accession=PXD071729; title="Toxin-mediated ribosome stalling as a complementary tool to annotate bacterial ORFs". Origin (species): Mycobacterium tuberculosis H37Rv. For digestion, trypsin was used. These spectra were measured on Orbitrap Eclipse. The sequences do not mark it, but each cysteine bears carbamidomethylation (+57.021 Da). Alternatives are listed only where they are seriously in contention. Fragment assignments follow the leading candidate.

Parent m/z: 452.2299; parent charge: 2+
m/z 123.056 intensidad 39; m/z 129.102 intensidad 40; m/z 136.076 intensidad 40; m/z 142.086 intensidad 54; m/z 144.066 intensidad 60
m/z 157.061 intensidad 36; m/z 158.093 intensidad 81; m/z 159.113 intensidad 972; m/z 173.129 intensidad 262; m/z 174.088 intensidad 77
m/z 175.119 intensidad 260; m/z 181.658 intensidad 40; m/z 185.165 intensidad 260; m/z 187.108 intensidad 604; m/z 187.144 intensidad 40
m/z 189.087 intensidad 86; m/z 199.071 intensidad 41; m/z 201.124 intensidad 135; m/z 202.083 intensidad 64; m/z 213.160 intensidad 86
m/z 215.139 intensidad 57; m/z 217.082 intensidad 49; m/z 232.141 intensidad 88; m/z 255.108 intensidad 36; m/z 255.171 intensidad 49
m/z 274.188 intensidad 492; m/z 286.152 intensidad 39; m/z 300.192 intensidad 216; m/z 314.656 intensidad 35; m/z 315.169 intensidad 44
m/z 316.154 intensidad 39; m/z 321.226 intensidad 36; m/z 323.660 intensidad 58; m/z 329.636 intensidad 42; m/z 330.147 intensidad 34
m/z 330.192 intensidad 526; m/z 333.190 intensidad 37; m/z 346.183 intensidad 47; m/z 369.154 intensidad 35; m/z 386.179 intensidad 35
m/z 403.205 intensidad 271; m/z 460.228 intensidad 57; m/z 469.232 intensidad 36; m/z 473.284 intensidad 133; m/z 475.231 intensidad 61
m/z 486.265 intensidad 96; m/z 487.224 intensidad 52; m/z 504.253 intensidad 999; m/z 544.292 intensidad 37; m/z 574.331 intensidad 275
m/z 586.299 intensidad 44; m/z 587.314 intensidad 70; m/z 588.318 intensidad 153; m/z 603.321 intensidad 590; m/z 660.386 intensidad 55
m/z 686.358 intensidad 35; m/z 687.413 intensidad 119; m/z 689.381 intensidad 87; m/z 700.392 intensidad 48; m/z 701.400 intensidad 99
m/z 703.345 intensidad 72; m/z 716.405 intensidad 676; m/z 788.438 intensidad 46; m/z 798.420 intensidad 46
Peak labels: y1 (175.119) | y2 (232.141) | y7 (703.345) | b2 (201.124) | y1-NH3 (158.093) | y3-NH3 (330.147) | a2 (173.129)
Proposed peptides:
1. LSIGADDGR (low, 50%)
Likely co-fragmented peptide: SVLVTGGNR, charge 2, m/z 451.76; its peaks: b2 (187.108) | b3 (300.192) | y3 (346.183) | y4 (403.205) | y5 (504.253) | y6 (603.321) | y7 (716.405)